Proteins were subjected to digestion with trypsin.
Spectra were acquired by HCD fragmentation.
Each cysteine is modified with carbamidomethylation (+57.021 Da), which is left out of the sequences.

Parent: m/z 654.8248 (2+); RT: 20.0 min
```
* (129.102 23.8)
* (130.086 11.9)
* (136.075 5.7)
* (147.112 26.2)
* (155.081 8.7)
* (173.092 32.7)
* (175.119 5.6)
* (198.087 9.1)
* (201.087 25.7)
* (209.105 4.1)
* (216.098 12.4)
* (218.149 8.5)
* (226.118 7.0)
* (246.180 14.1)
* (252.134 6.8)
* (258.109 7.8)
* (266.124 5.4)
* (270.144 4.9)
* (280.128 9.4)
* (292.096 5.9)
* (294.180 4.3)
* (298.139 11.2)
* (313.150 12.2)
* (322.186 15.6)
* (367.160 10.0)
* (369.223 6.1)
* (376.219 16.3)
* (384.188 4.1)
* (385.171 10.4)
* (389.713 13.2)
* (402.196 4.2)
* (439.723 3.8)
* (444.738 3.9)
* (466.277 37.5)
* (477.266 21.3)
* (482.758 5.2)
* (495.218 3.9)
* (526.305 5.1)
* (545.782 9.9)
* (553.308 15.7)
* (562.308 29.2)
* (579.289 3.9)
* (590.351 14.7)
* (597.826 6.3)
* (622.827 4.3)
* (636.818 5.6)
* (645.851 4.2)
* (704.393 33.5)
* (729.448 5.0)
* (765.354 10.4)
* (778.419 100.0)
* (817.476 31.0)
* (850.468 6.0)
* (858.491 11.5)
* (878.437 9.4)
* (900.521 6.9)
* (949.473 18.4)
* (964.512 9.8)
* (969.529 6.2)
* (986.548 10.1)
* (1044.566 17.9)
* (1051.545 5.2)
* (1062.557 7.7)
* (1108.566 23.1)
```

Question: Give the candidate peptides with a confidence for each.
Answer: AEGSM[Oxidation]LNLTGTAK (confidence 99%)

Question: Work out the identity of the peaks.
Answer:
129.102	y1-18
130.086	y1-17
147.112	y1
173.092	a2
201.087	b2
218.149	y2
258.109	b3
292.096	internal GSM[Oxidation]
376.219	y4
477.266	y5
482.758	y9(2+)
545.782	y11-18(2+)
590.351	y6
622.827	p-64(2+)
704.393	y7
817.476	y8
964.512	y9
1044.566	y11-64
1051.545	y10
1108.566	y11

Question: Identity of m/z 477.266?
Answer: mz=477.266; ion=y5; description=the last 5 residues (TGTAK), charge 1+

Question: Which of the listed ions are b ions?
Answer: b2 and b3.

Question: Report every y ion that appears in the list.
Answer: y1, y2, y4, y5, y6, y7, y8, y9, y10 and y11.